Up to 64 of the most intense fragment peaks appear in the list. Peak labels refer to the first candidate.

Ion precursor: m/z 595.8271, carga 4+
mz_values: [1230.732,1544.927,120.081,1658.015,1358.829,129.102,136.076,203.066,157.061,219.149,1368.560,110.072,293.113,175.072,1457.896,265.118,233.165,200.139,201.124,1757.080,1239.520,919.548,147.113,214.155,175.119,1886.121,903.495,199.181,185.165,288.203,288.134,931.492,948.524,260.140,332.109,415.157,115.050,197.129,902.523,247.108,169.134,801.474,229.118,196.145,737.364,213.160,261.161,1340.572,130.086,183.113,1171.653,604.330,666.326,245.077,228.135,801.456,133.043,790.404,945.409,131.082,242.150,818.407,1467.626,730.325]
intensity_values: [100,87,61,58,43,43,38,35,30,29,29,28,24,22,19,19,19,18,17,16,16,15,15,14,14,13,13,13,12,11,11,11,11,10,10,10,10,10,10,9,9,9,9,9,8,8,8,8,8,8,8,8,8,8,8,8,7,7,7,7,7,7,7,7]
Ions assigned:
175.119	y1
919.548	y8
1230.732	y11
1358.829	y12
1457.896	y13
1544.927	y14
1658.015	y15
1757.080	y16
1886.121	y17
203.066	b2
332.109	b3
228.135	y4-17^2
902.523	y8-17
666.326	b12-17^2
175.072	a2
183.113	int IS-18
185.165	int VI-28
201.124	int IS
213.160	int VI
229.118	int EV
245.077	int DE
265.118	int EY-28
293.113	int EY
136.076	imm. Y
Best hit: SDEYEVISVKPTLPPRPSIPR
P(correct): 99%
Mods: none
Molecular formula: C107H174N28O33
Intensity explained: 52%
Bond coverage: 11 of 20
Protein: TBC1 domain family member 15 (LOC118265313, A0A9R0E9U1)
Protein positions: 265-285
Measured neutral mass: 2379.279 Da
Stretches of unproven order: S1-D2, P11-L13, P14-P20

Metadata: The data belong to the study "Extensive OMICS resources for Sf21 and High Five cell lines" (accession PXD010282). The study's record names Spodoptera frugiperda and Trichoplusia ni. Sample details: strain: Sf21; material: cells; extract: tryptic peptides, high pH reversed-phase prefractionated; method: MaxQuant Andromeda peak list, HCD FTMS. Cleaved with trypsin. The software merged each recognised isotope cluster into one peak at charge 1.